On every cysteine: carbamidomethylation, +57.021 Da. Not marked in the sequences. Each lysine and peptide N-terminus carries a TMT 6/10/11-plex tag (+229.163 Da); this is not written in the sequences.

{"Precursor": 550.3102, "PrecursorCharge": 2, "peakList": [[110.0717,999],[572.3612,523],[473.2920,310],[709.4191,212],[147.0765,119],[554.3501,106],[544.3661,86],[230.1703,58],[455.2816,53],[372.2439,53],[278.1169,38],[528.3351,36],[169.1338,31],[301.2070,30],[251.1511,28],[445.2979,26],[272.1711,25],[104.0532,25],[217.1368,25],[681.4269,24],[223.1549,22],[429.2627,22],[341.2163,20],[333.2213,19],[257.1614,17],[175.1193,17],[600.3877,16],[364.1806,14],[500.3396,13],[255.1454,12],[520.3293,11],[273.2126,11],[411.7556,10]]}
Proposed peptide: AATVHLMQ
Reliability: 0.99
PTMs: only the fixed ones | Chemical formula: C45[13C]4H83N12[15N]O13S | Calculated monoisotopic mass: 1098.6059 Da | Precursor error: -0.0 ppm | Matched intensity: 91% | Cleavages seen: 7 of 7 | Source protein: Tetratricopeptide repeat protein 38 (TTC38, Q5R3I4) | Taxon: Homo sapiens
Assignments:
ion	m/z
y1	147.0765
y2	278.1169
b1	301.2070
b2	372.2439
b3	473.2920
b4	572.3612
b5	709.4191
b6^2	411.7556
b3-H2O	455.2816
b4-H2O	554.3501
a1	273.2126
a3	445.2979
a4	544.3661
a5	681.4269
int(HL-CO)	223.1549
int(HL)	251.1511
imm. M	104.0532
imm. H	110.0717
whole tag	230.1703

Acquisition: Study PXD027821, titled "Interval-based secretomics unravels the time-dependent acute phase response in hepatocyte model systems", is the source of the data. In terms of species, the sample is from Homo sapiens. Recorded for this sample: material: secretome (cell culture supernatant). Protease: trypsin. Note that the instrument was Q Exactive.